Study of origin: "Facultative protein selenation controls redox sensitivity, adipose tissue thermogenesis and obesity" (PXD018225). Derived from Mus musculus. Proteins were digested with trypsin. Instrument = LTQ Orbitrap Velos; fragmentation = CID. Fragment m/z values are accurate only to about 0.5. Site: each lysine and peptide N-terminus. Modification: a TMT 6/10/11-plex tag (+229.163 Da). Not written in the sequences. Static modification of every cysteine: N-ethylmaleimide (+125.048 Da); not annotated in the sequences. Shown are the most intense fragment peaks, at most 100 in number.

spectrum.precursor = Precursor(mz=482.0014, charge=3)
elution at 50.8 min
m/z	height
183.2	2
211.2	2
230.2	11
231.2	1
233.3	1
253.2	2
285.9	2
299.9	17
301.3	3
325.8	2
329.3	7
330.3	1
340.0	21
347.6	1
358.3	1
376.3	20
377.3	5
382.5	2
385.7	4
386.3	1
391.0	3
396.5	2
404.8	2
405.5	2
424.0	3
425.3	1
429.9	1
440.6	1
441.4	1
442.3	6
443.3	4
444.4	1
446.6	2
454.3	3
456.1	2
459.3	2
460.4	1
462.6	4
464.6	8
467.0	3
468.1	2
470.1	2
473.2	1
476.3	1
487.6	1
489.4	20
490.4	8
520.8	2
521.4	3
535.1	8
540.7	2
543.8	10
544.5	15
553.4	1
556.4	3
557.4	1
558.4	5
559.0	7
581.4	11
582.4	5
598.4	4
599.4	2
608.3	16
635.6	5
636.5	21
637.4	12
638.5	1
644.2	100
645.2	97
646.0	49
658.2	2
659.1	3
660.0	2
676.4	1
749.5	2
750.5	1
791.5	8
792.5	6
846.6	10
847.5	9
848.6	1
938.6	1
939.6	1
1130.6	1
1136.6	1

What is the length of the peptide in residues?
Residues: 8.

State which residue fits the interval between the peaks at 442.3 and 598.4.
A gap of 156.1 fits arginine (R), residue mass 156.1.

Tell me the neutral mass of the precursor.
Subtract 1.00728 from the m/z and multiply the result by 3: 1442.982 Da.

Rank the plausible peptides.
* VIRPLFLK (99%)

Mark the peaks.
mz,ion
299.9,b3++
301.3,a1
329.3,b1
376.3,y1
377.3,y1 isotope
424.0,y5++
442.3,b2
489.4,y2
490.4,y2 isotope
558.4,y7++
581.4,b3-NH3
582.4,b3-NH3 isotope
598.4,b3
636.5,y3
846.6,y5

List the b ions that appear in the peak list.
b1, b2 and b3.

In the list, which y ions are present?
y1, y2, y3, y5 and y7.